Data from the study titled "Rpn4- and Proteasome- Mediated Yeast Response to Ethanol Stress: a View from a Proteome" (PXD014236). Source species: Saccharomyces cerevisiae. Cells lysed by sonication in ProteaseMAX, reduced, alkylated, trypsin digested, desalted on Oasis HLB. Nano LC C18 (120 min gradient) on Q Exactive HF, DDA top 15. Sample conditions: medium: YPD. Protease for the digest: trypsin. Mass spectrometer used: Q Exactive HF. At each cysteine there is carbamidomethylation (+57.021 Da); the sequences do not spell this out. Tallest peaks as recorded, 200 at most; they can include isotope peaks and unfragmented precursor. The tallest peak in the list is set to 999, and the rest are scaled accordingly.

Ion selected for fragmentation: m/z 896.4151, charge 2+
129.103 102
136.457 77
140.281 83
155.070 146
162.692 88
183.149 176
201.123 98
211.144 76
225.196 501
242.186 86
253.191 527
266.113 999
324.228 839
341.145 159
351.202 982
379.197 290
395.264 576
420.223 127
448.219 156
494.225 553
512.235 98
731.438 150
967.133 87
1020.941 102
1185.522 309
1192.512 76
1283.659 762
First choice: [Gln->pyro-Glu]-QGPLDIPENFWDYSK
How sure: highly likely
Precursor mass error: +0.3 ppm
Bonds covered: 5 of 14
Organism: Saccharomyces cerevisiae
Neutral mass: 1790.816 Da
Order taken from the database: Q1-P3, P7-W11, D12-K15
Peak labels:
y_4	512.235
y_9	1185.522
b_3	266.113
b_4	379.197
b_5	494.225
y_1-H2O	129.103
a_4	351.202
int. PEN	341.145